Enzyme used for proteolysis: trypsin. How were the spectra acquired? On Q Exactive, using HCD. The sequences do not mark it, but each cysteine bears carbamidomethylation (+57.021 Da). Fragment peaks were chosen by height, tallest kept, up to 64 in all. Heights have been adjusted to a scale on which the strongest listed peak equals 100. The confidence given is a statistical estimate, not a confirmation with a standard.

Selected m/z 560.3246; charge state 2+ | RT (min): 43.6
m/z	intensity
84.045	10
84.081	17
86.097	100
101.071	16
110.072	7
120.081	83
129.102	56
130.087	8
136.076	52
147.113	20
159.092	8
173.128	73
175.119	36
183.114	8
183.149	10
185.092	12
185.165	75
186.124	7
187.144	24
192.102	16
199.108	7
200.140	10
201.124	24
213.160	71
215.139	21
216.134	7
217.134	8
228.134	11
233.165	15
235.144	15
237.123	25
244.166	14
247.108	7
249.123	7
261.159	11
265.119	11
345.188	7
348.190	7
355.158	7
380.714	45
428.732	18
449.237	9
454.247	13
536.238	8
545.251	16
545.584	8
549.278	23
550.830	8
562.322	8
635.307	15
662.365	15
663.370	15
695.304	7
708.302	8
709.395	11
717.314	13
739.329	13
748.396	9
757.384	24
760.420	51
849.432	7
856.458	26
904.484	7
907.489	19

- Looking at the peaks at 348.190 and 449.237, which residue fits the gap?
  Delta = 101.047; match: threonine (T) (residue mass 101.048).

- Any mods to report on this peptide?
  Modifications to report: none.

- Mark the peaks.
  147.113 = y1, 348.190 = y3, 449.237 = y4, 562.322 = y5, 663.370 = y6, 760.420 = y7, 380.714 = y7++, 907.489 = y8, 454.247 = y8++, 213.160 = b2, 129.102 = y1-H2O, 130.087 = y1-NH3, 216.134 = y2-H2O, 185.165 = a2, 187.144 = int. TL-CO, 199.108 = int. PT, 215.139 = int. TL, 233.165 = int. LF-CO, 261.159 = int. LF, 84.081 = Imm-K-NH3, 86.097 = Imm-L/I, 120.081 = Imm-F

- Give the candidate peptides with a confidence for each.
  VLFPTLTNSK
P(correct): 99%